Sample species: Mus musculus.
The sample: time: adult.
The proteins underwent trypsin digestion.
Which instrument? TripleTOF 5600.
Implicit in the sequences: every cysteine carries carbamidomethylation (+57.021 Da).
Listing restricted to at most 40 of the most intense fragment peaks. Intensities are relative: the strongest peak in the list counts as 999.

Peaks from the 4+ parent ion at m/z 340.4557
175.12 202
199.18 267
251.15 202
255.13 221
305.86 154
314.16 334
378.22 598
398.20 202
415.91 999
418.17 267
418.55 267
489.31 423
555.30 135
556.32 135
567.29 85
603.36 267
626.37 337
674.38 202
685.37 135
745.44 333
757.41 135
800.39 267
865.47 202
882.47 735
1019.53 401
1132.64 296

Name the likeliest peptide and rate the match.
1. ILLHHAANSVKR (prob. 0.99)

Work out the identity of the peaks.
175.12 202 y1
199.18 267 a2
251.15 202 n/a
255.13 221 n/a
305.86 154 n/a
314.16 334 n/a
378.22 598 y10^3+
398.20 202 n/a
415.91 999 y11^3+
418.17 267 n/a
418.55 267 n/a
489.31 423 y4
555.30 135 n/a
556.32 135 n/a
567.29 85 n/a
603.36 267 y5
626.37 337 n/a
674.38 202 y6
685.37 135 n/a
745.44 333 y7
757.41 135 n/a
800.39 267 n/a
865.47 202 y8-NH3
882.47 735 n/a
1019.53 401 y9
1132.64 296 y10

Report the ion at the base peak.
The ion y11^3+ accounts for m/z 415.91: the last 11 residues (LLHHAANSVKR), charge 3+.

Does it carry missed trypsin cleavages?
Missed cleavages: 1; C-terminal to K11.

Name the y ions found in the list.
y1, y4, y5, y6, y7, y9, y10 and y11.